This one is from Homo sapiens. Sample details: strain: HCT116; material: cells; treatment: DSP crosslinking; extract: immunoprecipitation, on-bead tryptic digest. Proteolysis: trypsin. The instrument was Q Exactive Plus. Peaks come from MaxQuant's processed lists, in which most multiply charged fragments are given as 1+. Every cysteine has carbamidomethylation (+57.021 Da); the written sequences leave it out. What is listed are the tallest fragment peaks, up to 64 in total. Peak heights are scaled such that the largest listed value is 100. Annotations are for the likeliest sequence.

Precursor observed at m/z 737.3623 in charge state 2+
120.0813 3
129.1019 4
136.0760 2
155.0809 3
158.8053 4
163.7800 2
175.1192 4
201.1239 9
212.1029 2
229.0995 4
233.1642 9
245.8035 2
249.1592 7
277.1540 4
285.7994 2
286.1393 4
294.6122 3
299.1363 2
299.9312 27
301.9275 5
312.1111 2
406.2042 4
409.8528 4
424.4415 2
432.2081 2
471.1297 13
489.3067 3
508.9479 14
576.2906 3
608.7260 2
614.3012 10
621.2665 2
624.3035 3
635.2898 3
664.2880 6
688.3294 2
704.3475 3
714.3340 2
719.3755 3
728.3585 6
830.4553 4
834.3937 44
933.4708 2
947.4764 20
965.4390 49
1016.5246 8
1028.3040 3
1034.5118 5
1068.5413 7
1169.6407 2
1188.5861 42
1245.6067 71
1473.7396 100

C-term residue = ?
Arginine [R].

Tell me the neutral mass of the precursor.
Taking the proton mass 1.00728 off the m/z and then multiplying by 2 gives 1472.710 Da.

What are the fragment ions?
155.0809 [internal GP], 175.1192 [y1], 201.1239 [a2], 212.1029 [internal GPG], 286.1393 [b3], 299.1363 [internal GPGS], 406.2042 [y4], 614.3012 [y13-H2O 2+], 664.2880 [y6], 728.3585 [precursor-H2O 2+], 834.3937 [y8], 947.4764 [y9], 1034.5118 [y10], 1188.5861 [y12], 1245.6067 [y13]

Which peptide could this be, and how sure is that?
VEGPGSLGLEESGSR (confident)

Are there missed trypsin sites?
Zero missed sites.